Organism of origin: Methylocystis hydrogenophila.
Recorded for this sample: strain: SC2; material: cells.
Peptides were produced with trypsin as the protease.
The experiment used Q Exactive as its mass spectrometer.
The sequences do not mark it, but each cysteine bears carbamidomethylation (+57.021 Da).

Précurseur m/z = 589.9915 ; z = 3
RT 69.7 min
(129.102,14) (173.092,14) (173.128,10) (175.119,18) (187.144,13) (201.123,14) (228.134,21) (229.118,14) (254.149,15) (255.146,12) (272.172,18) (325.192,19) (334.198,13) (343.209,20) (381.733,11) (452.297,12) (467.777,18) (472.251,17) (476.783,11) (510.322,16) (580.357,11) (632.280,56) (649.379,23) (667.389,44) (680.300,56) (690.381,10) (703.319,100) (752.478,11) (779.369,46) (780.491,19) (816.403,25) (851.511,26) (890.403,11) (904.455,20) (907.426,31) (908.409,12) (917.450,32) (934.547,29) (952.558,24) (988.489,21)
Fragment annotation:
  173.09 internal AT
  173.13 internal SL-CO
  175.12 y1
  201.12 internal SL
  228.13 internal VQ
  255.15 y2-NH3
  272.17 y2
  325.19 b6-H2O++
  334.20 b6++
  343.21 y3
  381.73 b7-H2O++
  452.30 b4
  467.78 b9-H2O++
  472.25 y4
  476.78 b9++
  580.36 b5
  632.28 y5
  649.38 b6-H2O
  667.39 b6
  703.32 y6
  816.40 y7
  851.51 b8
  917.45 y8
  934.55 b9-H2O
  952.56 b9
  988.49 y9
Possible identities:
- RPVVQSLATLACEAPR (0.99)
Mods: only the fixed ones
Elemental formula: C75H130N24O23S
Calculated mass: 1766.9461 Da
Mass error: +3.7 ppm
Explained intensity: 68%
Bonds covered: 12 of 15
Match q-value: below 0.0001
Residues whose order the peaks leave open: R1-V4